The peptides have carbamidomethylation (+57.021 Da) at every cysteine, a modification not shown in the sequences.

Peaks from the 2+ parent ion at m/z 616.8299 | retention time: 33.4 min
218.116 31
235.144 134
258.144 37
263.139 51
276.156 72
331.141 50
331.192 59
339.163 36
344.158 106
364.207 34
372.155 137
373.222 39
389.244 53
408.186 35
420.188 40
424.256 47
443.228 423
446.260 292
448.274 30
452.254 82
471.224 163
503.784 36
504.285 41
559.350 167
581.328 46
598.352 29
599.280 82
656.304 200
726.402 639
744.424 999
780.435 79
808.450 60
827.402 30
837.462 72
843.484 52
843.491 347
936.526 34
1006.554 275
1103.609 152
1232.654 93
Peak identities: 235.144 internal YV-28, 258.144 y2-18, 263.139 internal YV, 276.156 y2, 364.207 y7-17^2, 372.155 b3-18, 389.244 y3, 446.260 y4, 471.224 b4-18, 503.784 y9^2, 504.285 y9^2 M+1, 559.350 y5, 598.352 y6-18, 599.280 b5-18, 656.304 b6-18, 744.424 y7, 827.402 b8-17, 843.491 y8, 1006.554 y9, 1103.609 y10, 1232.654 precursor
What it could be:
- EPYVQGLGLEK - secure, 99%
Monoisotopic mass: 1231.6449 Da
Share of listed intensity explained: 64%
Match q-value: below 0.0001
Measured neutral mass: 1231.645 Da

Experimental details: Organism: Caulobacter vibrioides NA1000. Digested with trypsin. The mass spectrometer used for acquisition was timsTOF Pro.